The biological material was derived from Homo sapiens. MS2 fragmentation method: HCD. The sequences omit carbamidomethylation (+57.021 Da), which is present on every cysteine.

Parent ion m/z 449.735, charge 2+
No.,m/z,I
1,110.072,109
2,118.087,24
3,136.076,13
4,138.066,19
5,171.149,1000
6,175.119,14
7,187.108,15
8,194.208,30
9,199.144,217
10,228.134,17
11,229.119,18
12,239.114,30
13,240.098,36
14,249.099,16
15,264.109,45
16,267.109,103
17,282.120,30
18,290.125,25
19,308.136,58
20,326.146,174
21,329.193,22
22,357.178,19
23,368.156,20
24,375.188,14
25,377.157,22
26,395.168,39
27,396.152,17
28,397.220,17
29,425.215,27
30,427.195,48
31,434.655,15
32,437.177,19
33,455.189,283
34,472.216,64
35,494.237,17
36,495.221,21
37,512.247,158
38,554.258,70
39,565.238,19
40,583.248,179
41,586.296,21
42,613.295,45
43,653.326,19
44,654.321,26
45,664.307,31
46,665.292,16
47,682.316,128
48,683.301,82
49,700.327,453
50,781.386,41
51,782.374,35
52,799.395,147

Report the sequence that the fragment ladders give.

In neutral form, the 2+ precursor at m/z 449.735 has a mass of 897.455 Da.

y ions in order from the C-terminus, measured from water plus a proton (19.018):
y1 118.087: +99.069 = V
y3 375.188: +257.101 = a gap that fits A + W, or C(+57.02) + P, or E + Q (order open)
y4 512.247: +137.059 = H
y5 613.295: +101.048 = T
y6 700.327: +87.032 = S
y7 799.395: +99.068 = V
What remains between the final y ion and the whole peptide (MH+)? 99.07 = V

b ions: N-terminus first, starting mass one proton (1.007):
b2 199.144: +198.137 = a gap consistent with V + V
b? 653.326: +454.182 = a gap that this step does not resolve
b? 781.386: +128.060 = Q
Between the last b ion and the whole peptide (MH+ - H2O): 99.07 = V

Given the precursor mass, the b ion at 653.326 and the y ion at 375.188 break bonds that are 129.04 apart: E

The peptide that matches is VVSTHEQV, with a calculated mass of 897.456 Da.

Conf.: 99%
Fragment assignments:
y1 118.087
y3 375.188
y4 512.247
y5 613.295
y6 700.327
y7 799.395
b2 199.144
b6 653.326
b7 781.386
y2-H2O 228.134
y2-NH3 229.119
y3-H2O 357.178
y4-H2O 494.237
y4-NH3 495.221
y6-H2O 682.316
y6-NH3 683.301
y7-NH3 782.374
a2 171.149
int VS 187.108
int TH 239.114
int HE-H2O 249.099
int HE 267.109
int STH-H2O 308.136
int STH 326.146
int THE 368.156
int HEQ-H2O 377.157
int HEQ 395.168
int VSTH 425.215
int STHE 455.189
H immonium 110.072